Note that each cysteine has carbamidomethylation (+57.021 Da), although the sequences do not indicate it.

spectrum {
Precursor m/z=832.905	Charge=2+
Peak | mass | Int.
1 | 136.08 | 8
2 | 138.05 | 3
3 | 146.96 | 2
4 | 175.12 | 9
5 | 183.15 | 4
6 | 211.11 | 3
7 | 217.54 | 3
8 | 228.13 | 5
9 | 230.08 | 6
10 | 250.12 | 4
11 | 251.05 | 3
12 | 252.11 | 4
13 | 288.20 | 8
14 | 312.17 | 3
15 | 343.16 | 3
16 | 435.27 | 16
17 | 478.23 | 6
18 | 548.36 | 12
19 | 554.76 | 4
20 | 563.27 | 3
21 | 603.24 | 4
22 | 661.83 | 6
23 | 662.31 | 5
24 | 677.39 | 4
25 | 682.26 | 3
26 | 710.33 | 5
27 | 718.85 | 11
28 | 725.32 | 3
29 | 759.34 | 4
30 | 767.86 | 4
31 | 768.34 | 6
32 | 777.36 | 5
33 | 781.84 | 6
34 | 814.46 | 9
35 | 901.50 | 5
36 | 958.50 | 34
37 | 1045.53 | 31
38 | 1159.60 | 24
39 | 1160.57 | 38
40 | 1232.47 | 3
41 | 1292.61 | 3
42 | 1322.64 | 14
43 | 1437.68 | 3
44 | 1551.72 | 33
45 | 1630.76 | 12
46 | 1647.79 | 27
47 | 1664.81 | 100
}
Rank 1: LNN[Deamidated]YNSGSHEIFLR 98%
Modifications: deamidation on N3; Cleavages seen: 13 of 13; Precursor neutral mass: 1663.795 Da; Order not fixed by the main ion series: none
Annotation: y1 +R at 175.12; y2 +L at 288.20; y3 +F at 435.27; y4 +I at 548.36; y5 +E at 677.39; y6 +H at 814.46; y7 +S at 901.50; y8 +G at 958.50; y9 +S at 1045.53; y10 +N at 1159.60; y11 +Y at 1322.64; y11^2 at 661.83; y12 +N[Deamidated] at 1437.68; y13 +N at 1551.72; b2 +LN at 228.13; b3 +N[Deamidated] at 343.16; y12-H2O^2 at 710.33; y13-NH3^2 at 767.86; b2-NH3 at 211.11; b5-NH3 at 603.24; prec at 1664.81; NN[Deamidated] internal at 230.08; Y immonium at 136.08

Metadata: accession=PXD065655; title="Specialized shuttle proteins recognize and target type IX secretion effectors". The analysed material came from Flavobacterium johnsoniae. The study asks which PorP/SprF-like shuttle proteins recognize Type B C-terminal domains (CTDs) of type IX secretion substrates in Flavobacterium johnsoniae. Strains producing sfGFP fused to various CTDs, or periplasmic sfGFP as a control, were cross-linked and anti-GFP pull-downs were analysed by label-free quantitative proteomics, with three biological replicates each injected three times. Conditions of this sample: strain: CJ1827 (streptomycin-resistant derivative of ATCC 17061); material: cell lysate; medium: Casitone Yeast Extract (CYE); extract: anti-GFP co-immunoprecipitation after DSSO cross-linking. The proteins were cleaved with trypsin. Instrument used: Q Exactive Plus. These are deconvoluted peaks, so an ion of higher charge, the precursor included, can appear at its 1+ m/z.